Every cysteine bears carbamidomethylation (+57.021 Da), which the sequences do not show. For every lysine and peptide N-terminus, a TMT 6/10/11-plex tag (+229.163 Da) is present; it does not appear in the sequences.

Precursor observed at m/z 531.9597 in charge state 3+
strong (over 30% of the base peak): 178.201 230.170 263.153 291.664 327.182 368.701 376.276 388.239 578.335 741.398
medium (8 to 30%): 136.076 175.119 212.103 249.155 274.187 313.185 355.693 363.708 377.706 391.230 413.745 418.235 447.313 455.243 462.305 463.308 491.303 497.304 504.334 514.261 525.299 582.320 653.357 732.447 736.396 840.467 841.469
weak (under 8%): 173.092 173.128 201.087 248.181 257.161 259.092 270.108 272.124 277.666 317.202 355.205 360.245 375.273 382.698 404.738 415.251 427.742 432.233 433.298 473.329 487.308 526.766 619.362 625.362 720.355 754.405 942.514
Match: SAHGATVYSDK (0.99)
Modified residues: only the fixed ones; Theoretical neutral mass: 1592.8564 Da; Mass error: +0.5 ppm; Explained intensity: 65%; Backbone bonds with an ion: 10 of 10; Source protein: Leucine-zipper-like transcriptional regulator 1 (Lztr1, Q9CQ33); Position in protein: 173-183; Neutral mass: 1592.857 Da
Matched peaks: 136.076 is Imm-Y, 173.092 is AT internal, 230.170 is tag ion, 263.153 is b3^2, 291.664 is b4^2, 317.202 is b1, 327.182 is b5^2, 360.245 is a2, 368.701 is b6-18^2, 376.276 is y1, 377.706 is b6^2, 388.239 is b2, 418.235 is b7-18^2, 491.303 is y2, 497.304 is a3, 525.299 is b3, 578.335 is y3, 582.320 is b4, 625.362 is a5, 653.357 is b5, 736.396 is b6-18, 741.398 is y4, 754.405 is b6, 840.467 is y5

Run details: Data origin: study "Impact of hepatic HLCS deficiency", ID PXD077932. The biological source of the sample is Mus musculus. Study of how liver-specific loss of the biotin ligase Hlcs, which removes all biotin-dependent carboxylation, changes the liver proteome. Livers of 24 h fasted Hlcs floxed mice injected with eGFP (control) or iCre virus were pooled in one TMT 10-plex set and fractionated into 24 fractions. Recorded for this sample: run type: fraction series; material: liver; genotype: Hlcs floxed; time: 24 h fasted; tmt mix: eGFP-injected control and iCre-injected Hlcs liver knockout; fraction: 14. Proteins were subjected to digestion with trypsin. Fragmentation was carried out by HCD, with Orbitrap Fusion Lumos as the instrument.